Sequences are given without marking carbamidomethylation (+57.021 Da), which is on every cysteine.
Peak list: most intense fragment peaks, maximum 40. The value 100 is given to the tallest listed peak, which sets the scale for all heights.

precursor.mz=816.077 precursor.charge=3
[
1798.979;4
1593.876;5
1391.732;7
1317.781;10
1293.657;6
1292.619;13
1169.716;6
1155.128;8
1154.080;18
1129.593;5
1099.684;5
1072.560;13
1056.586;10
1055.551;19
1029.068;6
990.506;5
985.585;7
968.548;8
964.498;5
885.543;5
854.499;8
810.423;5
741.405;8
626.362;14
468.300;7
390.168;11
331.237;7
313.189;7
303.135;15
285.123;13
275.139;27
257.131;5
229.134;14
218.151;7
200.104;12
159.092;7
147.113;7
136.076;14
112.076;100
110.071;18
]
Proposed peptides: {"(ac)-PYSSGGPRVWYVSNIDGTHIAK": "90%"}
PTMs: acetylation on the N-terminus | Share of listed intensity explained: 66% | Bonds covered: 10 of 21 | Source protein: Glucose-6-phosphate isomerase (GPI, P06744) | Organism: Homo sapiens | Measured neutral mass: 2445.209 Da
Assigned peaks:
- 147.113: y1
- 218.151: y2
- 331.237: y3
- 468.300: y4
- 626.362: y6
- 1055.551: y10
- 1072.560: y20 2+
- 1154.080: y21 2+
- 303.135: b2
- 390.168: b3
- 1292.619: b11
- 285.123: b2-H2O
- 112.076: a1
- 275.139: a2
- 110.071: imm(H)
- 136.076: imm(Y)
- 159.092: imm(W)

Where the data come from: The sample analysed here came from Homo sapiens. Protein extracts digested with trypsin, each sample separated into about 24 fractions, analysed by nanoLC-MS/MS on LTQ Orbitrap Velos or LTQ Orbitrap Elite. enzyme=trypsin. Precursors were fragmented using HCD.